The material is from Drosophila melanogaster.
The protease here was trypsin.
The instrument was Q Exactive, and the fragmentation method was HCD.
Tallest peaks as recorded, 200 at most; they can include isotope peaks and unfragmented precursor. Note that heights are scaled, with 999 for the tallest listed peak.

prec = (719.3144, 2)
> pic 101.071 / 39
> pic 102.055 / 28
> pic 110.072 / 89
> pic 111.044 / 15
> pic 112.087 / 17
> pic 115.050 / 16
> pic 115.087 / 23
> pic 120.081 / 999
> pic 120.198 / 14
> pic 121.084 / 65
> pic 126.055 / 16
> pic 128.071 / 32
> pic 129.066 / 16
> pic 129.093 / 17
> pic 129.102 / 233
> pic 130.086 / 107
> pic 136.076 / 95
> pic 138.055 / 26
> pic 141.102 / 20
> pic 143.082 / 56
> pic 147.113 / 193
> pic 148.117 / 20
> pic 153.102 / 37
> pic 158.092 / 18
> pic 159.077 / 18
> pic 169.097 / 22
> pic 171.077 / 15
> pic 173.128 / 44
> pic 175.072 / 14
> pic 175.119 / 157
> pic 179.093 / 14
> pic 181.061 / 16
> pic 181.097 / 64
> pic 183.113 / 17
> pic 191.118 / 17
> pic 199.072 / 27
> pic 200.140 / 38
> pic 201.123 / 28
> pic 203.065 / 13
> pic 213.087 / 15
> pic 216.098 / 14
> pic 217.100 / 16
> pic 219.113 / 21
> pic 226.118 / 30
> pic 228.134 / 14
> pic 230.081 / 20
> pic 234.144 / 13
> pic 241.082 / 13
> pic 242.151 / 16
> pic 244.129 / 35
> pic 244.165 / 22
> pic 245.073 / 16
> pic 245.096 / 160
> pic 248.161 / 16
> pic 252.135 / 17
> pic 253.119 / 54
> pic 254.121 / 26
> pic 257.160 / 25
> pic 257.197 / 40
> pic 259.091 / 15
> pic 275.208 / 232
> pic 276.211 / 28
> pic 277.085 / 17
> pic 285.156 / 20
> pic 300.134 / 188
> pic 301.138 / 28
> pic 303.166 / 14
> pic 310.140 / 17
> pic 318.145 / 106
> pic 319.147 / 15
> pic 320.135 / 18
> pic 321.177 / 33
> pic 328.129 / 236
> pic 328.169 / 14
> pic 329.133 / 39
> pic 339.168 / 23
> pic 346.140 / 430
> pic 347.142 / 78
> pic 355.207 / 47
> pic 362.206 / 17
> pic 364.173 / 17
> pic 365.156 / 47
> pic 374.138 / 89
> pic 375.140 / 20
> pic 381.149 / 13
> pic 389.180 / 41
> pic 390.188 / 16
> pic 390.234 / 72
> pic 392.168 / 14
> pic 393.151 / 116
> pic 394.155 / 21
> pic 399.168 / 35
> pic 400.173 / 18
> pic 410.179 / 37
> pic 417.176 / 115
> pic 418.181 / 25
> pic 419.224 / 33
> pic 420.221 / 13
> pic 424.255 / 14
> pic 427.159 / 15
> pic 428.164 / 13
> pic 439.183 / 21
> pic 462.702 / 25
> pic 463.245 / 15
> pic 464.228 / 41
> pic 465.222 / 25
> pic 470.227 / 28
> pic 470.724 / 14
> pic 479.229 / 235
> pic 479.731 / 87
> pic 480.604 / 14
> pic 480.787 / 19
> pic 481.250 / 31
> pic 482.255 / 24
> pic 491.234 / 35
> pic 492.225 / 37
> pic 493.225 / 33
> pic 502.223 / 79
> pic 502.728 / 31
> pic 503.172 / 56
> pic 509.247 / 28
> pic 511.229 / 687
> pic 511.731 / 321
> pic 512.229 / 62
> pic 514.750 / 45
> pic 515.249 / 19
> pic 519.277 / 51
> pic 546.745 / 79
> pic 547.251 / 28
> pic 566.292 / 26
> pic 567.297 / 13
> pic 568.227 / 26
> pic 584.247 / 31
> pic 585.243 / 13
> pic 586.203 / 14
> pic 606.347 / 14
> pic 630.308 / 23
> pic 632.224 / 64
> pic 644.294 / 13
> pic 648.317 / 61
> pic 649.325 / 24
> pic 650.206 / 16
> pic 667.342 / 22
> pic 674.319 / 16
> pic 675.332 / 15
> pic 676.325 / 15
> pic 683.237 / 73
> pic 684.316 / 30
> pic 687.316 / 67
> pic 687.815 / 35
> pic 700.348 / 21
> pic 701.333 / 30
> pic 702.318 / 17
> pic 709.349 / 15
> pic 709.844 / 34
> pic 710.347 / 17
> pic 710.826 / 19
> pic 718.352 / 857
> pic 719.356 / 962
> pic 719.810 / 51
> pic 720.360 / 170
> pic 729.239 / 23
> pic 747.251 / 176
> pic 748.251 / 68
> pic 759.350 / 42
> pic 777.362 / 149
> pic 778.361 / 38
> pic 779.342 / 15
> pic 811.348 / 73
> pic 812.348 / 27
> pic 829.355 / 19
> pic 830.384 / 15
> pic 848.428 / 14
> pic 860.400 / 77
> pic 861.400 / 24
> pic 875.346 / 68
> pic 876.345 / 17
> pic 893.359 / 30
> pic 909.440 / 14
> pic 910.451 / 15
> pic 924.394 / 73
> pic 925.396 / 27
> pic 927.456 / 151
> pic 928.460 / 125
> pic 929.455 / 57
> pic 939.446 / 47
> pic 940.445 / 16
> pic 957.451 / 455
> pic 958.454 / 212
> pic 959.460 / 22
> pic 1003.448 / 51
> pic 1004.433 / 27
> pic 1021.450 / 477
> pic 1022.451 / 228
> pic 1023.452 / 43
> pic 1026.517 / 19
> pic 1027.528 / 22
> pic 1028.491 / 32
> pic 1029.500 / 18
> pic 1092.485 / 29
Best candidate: [Gln->pyro-Glu]-QSFAPM[Oxidation]EEEDKK [0.99]
Monoisotopic mass: 1436.6130 Da; Cleavages seen: 10 of 11; Source protein: LD11307p (Dmel\CG8545, A1Z909); Measured neutral mass: 1436.614 Da; Order taken from the database: Q1-S2
Peaks accounted for:
147.11 → y1
275.21 → y2
390.23 → y3
519.28 → y4
648.32 → y5
777.36 → y6
389.18 → y6 2+
924.39 → y7
462.70 → y7 2+
1021.45 → y8
511.23 → y8 2+
1092.49 → y9
546.75 → y9 2+
199.07 → b2
346.14 → b3
417.18 → b4
129.10 → y1-H2O
130.09 → y1-NH3
257.20 → y2-H2O
630.31 → y5-H2O
759.35 → y6-H2O
860.40 → y7-CH4SO
957.45 → y8-CH4SO
1003.45 → y8-H2O
479.23 → y8-CH4SO 2+
502.22 → y8-H2O 2+
1028.49 → y9-CH4SO
514.75 → y9-CH4SO 2+
181.06 → b2-H2O
328.13 → b3-H2O
399.17 → b4-H2O
171.08 → a2
318.15 → a3
687.32 → parent-CH4SO 2+
141.10 → internal AP-CO
169.10 → internal AP
191.12 → internal FA-CO
217.10 → internal PM[Oxidation]-CO
219.11 → internal FA
241.08 → internal EE-H2O
244.13 → internal DK
245.10 → internal PM[Oxidation]
259.09 → internal EE
277.09 → internal M[Oxidation]E
374.14 → internal PM[Oxidation]E
632.22 → internal PM[Oxidation]EEE
747.25 → internal PM[Oxidation]EEED
101.07 → immonium Q
102.06 → immonium E
120.08 → immonium F
121.08 → immonium F 13C
148.12 → y1 13C
276.21 → y2 13C
319.15 → a3 13C
329.13 → b3-H2O 13C
347.14 → b3 13C
375.14 → internal PM[Oxidation]E 13C
400.17 → b4-H2O 13C
418.18 → b4 13C
479.73 → y8-CH4SO 2+ 13C
502.73 → y8-H2O 2+ 13C
511.73 → y8 2+ 13C
512.23 → y8 2+ 13C2
515.25 → y9-CH4SO 2+ 13C
547.25 → y9 2+ 13C
649.33 → y5 13C
687.82 → parent-CH4SO 2+ 13C
748.25 → internal PM[Oxidation]EEED 13C
778.36 → y6 13C
861.40 → y7-CH4SO 13C
925.40 → y7 13C
958.45 → y8-CH4SO 13C
959.46 → y8-CH4SO 13C2
1022.45 → y8 13C
1023.45 → y8 13C2
1029.50 → y9-CH4SO 13C